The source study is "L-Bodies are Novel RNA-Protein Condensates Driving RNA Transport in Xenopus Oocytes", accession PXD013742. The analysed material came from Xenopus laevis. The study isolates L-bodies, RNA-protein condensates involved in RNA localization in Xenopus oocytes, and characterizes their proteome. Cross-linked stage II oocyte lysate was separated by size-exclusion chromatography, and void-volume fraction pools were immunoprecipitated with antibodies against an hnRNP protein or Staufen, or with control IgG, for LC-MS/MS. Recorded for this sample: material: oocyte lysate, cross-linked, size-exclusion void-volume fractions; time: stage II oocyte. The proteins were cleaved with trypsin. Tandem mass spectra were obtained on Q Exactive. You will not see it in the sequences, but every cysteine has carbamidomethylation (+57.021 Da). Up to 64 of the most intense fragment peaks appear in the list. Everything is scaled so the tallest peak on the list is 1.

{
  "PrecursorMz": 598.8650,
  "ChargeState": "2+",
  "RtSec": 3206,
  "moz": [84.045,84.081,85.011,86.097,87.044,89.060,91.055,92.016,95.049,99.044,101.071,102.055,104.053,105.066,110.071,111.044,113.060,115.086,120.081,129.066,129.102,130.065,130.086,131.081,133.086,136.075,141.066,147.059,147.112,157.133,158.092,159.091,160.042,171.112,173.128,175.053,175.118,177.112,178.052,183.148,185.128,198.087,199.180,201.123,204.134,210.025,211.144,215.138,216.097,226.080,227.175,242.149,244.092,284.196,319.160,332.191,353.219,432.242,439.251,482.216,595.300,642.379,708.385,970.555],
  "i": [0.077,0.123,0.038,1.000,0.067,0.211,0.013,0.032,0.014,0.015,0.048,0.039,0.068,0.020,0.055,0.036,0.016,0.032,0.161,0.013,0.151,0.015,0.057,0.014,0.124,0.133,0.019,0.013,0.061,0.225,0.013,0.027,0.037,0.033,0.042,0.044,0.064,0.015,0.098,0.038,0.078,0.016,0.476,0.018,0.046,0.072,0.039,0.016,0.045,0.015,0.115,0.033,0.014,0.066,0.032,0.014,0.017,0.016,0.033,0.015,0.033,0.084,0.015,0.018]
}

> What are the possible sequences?
LLGASLPLLDGK
Confidence: almost certain
Next best: -

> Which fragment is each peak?
immonium K-NH3 = 84.08; immonium L/I = 86.10; int GA-CO = 101.07; int GA = 129.07; y1-H2O = 129.10; y1-NH3 = 130.09; y1 = 147.11; int LG = 171.11; int SL-CO = 173.13; int LP-CO = 183.15; int GAS-H2O = 198.09; a2 = 199.18; int SL = 201.12; y2 = 204.13; int LP = 211.14; int GAS = 216.10; b2 = 227.18; int LGA = 242.15; b3 = 284.20; y3 = 319.16; y4 = 432.24; int PLLD = 439.25; y6 = 642.38; y10 = 970.56